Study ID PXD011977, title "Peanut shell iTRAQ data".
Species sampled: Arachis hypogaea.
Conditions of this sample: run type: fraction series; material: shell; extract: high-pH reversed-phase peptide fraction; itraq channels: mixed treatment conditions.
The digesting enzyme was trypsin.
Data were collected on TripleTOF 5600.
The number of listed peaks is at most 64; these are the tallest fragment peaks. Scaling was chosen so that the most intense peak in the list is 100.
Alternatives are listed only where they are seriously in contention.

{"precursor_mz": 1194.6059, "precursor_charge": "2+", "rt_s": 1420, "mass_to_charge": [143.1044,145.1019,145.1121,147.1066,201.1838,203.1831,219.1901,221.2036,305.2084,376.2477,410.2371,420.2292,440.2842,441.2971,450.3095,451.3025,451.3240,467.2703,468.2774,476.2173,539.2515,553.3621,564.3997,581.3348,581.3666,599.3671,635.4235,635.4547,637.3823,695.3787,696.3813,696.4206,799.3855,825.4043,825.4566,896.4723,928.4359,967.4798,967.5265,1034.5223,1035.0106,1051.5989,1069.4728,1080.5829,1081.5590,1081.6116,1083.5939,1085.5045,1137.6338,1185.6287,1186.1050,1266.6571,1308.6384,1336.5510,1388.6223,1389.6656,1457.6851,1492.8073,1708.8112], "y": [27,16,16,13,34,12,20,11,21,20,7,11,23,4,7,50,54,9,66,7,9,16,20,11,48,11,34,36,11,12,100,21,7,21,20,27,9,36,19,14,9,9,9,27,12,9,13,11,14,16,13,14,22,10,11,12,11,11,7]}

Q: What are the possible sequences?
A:
* [iTRAQ8plex]-YLN[Deamidated]EAALGEENEDAIK[iTRAQ8plex] (confident)

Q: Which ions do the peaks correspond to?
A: y1 = 451.3240, y2 = 564.3997, y9 = 1308.6384, y11 = 1492.8073, b1 = 468.2774, b2 = 581.3666, b3 = 696.3813, b5 = 896.4723, b7 = 1080.5829, b9 = 1266.6571, a1 = 440.2842, a2 = 553.3621, prec-H2O++ = 1185.6287, prec-NH3++ = 1186.1050

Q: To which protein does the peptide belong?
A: Ribulose bisphosphate carboxylase/oxygenase activase, chloroplastic (Ahy_B02g060813, A0A445AJL0), residues 415 to 430; it is shared, with other genes numbering 1.

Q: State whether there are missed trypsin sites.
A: None.

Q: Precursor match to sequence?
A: The calculated m/z is 1194.6232, so the error is -14.4 ppm.

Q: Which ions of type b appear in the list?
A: b1, b2, b3, b5, b7 and b9.